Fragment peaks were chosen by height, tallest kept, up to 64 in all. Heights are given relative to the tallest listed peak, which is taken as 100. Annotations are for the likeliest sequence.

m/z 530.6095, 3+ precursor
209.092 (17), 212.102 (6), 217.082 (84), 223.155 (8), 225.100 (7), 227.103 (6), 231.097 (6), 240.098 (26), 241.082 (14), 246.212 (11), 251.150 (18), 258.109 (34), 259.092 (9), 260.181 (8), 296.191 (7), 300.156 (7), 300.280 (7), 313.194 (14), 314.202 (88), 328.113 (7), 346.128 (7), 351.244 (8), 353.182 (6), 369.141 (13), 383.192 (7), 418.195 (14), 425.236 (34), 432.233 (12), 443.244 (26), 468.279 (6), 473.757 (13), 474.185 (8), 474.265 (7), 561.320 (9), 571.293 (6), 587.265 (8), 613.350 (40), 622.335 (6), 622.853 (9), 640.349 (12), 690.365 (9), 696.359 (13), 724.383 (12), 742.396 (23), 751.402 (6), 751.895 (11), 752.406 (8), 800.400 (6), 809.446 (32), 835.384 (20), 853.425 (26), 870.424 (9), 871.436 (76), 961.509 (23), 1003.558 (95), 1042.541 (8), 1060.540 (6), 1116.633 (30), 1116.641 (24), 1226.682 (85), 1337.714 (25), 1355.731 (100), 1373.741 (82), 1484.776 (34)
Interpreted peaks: 314.20 (y2+), 443.24 (y3+), 613.35 (y5+), 742.40 (y6+), 871.44 (y7+), 1003.56 (y8+), 1116.64 (y9+), 622.85 (y10++), 1373.74 (y11+), 751.90 (y12++), 217.08 (b2+), 346.13 (b3+), 474.19 (b4+), 587.27 (b5+), 296.19 (y2-H2O+), 425.24 (y3-H2O+), 724.38 (y6-H2O+), 853.43 (y7-H2O+), 1226.68 (y10-H2O+), 1355.73 (y11-H2O+), 1484.78 (y12-H2O+), 328.11 (b3-H2O+), 231.10 (internal EE-CO), 240.10 (internal EQ-H2O), 241.08 (internal EE-H2O), 246.21 (internal LK(+4)), 258.11 (internal EQ), 259.09 (internal EE), 300.16 (internal EGI)
ID: SEEQLK(+4)EEGIEYK(+4) (0.99)
Molecular formula: C68H100[2H]8N16O27
Calculated monoisotopic mass: 1588.8072 Da
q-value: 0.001
Species: Homo sapiens
Precursor neutral mass: 1588.807 Da

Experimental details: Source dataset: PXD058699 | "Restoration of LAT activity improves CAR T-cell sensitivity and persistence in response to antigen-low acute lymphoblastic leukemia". Taxon: Homo sapiens. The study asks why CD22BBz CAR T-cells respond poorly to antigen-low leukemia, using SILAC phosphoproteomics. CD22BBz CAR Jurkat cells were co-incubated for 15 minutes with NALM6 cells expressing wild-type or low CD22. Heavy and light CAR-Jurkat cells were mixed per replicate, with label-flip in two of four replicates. The protease here was trypsin. Analysis was carried out on Q Exactive HF-X. Where isotope peaks gave a fragment's charge, it was converted to its singly charged m/z.